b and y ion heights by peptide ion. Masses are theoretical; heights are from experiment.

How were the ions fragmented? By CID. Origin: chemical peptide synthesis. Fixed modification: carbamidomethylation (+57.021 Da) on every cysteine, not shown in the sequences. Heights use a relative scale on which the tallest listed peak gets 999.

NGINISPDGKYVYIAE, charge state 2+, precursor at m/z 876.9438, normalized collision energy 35
285.16/80 [b3]
332.18/60 [y3]
399.20/80 [b4]
471.75/20 [y8²⁺]
495.24/320 [y4]
512.28/400 [b5]
529.26/10 [y9²⁺]
577.79/10 [y10²⁺]
580.29/30 [b11²⁺]
594.31/30 [y5]
599.31/200 [b6]
621.31/30 [y11²⁺]
629.82/40 [b12²⁺]
677.85/40 [y12²⁺]
696.37/50 [b7]
711.36/689 [b13²⁺]
734.87/50 [y13²⁺]
757.38/50 [y6]
767.90/899 [b14²⁺]
791.41/60 [y14²⁺]
803.42/999 [b15²⁺]
811.39/100 [b8]
819.92/70 [y15²⁺]
868.42/80 [b9]
942.49/70 [y8]
996.51/70 [b10]
1057.52/50 [y9]
1154.57/420 [y10]
1159.57/80 [b11]
1241.60/460 [y11]
1258.64/450 [b12]
1354.69/60 [y12]
1421.71/310 [b13]
1468.73/140 [y13]
1534.79/110 [b14]

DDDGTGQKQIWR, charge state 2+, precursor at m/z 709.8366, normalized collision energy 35
231.06/10 [b2]
361.20/130 [y2]
403.11/10 [b4]
429.75/10 [y6²⁺]
458.26/60 [y7²⁺]
474.28/110 [y3]
504.16/20 [b5]
508.79/40 [y8²⁺]
529.74/20 [b10²⁺]
537.30/939 [y9²⁺]
594.81/999 [y10²⁺]
602.34/310 [y4]
622.78/30 [b11²⁺]
652.32/360 [y11²⁺]
689.24/110 [b7]
730.44/160 [y5]
817.33/10 [b8]
858.49/50 [y6]
915.52/190 [y7]
945.39/60 [b9]
1016.56/30 [y8]
1058.47/80 [b10]
1073.59/30 [y9]
1188.61/10 [y10]
1244.55/40 [b11]

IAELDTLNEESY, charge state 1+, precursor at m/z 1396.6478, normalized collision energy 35
427.26/70 [b4]
542.28/50 [b5]
641.24/80 [y5]
643.33/270 [b6]
754.33/180 [y6]
756.41/529 [b7]
855.37/130 [y7]
870.46/220 [b8]
970.40/190 [y8]
999.50/889 [b9]
1083.48/280 [y9]
1128.54/999 [b10]
1212.53/170 [y10]
1215.57/949 [b11]

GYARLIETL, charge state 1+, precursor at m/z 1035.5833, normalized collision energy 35
448.23/200 [b4]
561.31/78 [b5]
674.40/111 [b6]
744.46/67 [y6]
803.44/999 [b7]
815.50/55 [y7]
904.49/244 [b8]
978.56/22 [y8]

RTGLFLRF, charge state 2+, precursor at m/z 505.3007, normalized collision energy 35
166.09/125 [y1]
422.76/999 [b7²⁺]
427.25/94 [y7²⁺]
428.26/94 [b4]
575.33/187 [b5]
688.41/219 [b6]
752.45/62 [y6]
844.52/62 [b7]
853.49/187 [y7]

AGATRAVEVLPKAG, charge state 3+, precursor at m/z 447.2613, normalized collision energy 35
129.07/30 [b2]
186.62/20 [y4²⁺]
200.10/20 [b3]
229.13/30 [b5²⁺]
243.16/110 [y5²⁺]
264.65/20 [b6²⁺]
275.17/20 [y3]
292.69/80 [y6²⁺]
301.15/20 [b4]
314.18/100 [b7²⁺]
357.21/50 [y7²⁺]
372.22/999 [y4]
378.70/390 [b8²⁺]
406.75/60 [y8²⁺]
428.24/589 [b9²⁺]
457.25/20 [b5]
484.78/340 [b10²⁺]
485.31/500 [y5]
520.32/60 [y10²⁺]
528.29/80 [b6]
533.31/30 [b11²⁺]
570.84/170 [y11²⁺]
584.38/260 [y6]
597.35/50 [b12²⁺]
606.36/240 [y12²⁺]
627.36/120 [b7]
632.87/40 [b13²⁺]
634.87/100 [y13²⁺]
713.42/150 [y7]
756.40/130 [b8]
855.47/150 [b9]
968.55/10 [b10]